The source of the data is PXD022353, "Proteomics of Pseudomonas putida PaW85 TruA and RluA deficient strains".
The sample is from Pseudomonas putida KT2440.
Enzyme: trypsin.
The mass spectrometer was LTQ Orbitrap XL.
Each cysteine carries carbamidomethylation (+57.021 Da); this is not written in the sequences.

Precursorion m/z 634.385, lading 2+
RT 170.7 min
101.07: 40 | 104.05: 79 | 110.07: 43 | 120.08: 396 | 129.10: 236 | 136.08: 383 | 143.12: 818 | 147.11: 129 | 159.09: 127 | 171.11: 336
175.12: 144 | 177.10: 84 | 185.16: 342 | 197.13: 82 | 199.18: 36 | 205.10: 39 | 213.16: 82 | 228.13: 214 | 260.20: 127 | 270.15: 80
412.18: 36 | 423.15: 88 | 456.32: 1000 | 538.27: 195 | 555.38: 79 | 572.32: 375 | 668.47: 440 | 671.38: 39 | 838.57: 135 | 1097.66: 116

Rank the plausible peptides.
GLGSDGILVPVIK, 99%

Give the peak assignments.
- 129.10: y1-H2O
- 143.12: a2
- 147.11: y1
- 171.11: b2
- 185.16: int(LV-CO)
- 197.13: int(VP)
- 213.16: int(LV)
- 228.13: b3
- 260.20: y2
- 412.18: b5-H2O
- 456.32: y4
- 555.38: y5
- 668.47: y6
- 838.57: y8
- 1097.66: y11

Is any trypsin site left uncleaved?
No site was missed.

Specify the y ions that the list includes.
y1, y2, y4, y5, y6, y8 and y11.